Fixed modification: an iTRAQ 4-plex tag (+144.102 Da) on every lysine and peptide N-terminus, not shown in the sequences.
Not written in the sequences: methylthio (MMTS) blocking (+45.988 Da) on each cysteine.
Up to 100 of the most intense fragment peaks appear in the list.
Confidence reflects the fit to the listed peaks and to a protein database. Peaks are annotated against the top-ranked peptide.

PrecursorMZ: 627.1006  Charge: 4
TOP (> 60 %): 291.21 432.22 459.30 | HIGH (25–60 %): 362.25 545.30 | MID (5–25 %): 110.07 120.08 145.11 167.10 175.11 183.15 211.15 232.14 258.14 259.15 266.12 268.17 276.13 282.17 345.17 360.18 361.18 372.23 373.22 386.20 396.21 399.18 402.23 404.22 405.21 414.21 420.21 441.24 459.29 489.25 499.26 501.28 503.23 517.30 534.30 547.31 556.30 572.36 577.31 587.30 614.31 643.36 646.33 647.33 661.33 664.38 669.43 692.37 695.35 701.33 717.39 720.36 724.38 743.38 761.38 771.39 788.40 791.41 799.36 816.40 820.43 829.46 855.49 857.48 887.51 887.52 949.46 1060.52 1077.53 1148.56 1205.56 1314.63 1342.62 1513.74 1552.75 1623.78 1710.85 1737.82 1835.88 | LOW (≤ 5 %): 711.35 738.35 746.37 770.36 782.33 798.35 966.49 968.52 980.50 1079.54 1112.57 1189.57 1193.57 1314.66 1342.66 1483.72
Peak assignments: imm H (110.07), imm F (120.08), b1 (232.14), internal AGH (266.12), internal FQ (276.13), y1 (291.21), b2 (361.18), y2 (362.25), a3 (404.22), b3-H2O (414.21), b3 (432.22), y3 (459.30), b4 (545.30), y5 (669.43), b5 (692.37), b12-H2O(2+) (711.35), b12(2+) (720.36), b6 (820.43), b7 (949.46), b8-NH3 (1060.52), b8 (1077.53), b9 (1148.56), b10 (1205.56), b11 (1342.66), b15 (1737.82)
Candidate: SEAIFQEQAGHPIANVPIPAK
Assignment confidence: 0.99
Modifications: only the fixed ones | Theoretical neutral mass: 2504.3631 Da | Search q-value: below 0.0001 | Protein: ABC transporter substrate-binding protein (DN052_12945, A0A2W1K1A2) | Taxon: Acidithiobacillus ferrooxidans

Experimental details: Taxon: Acidithiobacillus ferrooxidans ATCC 53993. The study asks how the biomining acidophile Acidithiobacillus ferrooxidans ATCC 53993 copes with high cadmium concentrations. Cells grown without cadmium, cells adapted to 100 mM CdSO4 and cells given a 60 min shock in 75 mM CdSO4 were compared by iTRAQ 4-plex quantitative proteomics. The three labelled samples were pooled into one mix, which was injected three times as technical replicates. enzyme=trypsin. Measured on TripleTOF 5600.